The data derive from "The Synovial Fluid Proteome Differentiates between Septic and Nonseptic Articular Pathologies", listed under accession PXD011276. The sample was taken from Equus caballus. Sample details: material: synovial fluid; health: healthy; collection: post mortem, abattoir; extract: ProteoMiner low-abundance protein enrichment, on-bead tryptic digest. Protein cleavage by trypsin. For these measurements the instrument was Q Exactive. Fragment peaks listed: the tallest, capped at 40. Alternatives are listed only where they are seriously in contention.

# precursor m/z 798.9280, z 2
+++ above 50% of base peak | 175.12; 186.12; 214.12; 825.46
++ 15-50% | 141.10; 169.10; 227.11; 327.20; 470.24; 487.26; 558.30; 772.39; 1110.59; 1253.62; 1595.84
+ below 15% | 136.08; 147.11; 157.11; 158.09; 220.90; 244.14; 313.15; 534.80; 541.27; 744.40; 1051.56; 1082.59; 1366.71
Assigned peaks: [(186.12, "a2"), (825.46, "y9"), (175.12, "y1"), (214.12, "b2"), (487.26, "y5"), (1253.62, "y13-NH3"), (470.24, "y5-NH3"), (327.20, "b3"), (169.10, "internal PA"), (772.39, "b7"), (141.10, "internal PA-CO"), (1110.59, "b11"), (558.30, "y6"), (313.15, "internal APGS"), (1366.71, "y14-NH3"), (534.80, "y11^2"), (1051.56, "y11-NH3"), (158.09, "y1-NH3"), (244.14, "internal SR"), (1082.59, "a11"), (744.40, "a7"), (541.27, "y6-NH3"), (157.11, "y1-H2O")]
Ranked matches:
1. NVLSDSRPAVAPGSAR, 90%
Formula: C66H113N23O23
Precursor error: +2.2 ppm
Matched intensity: 90%
Neutral mass: 1595.841 Da
Order taken from the database: N1-V2, S4-D5, S6-R7, P8-V10, P12-A15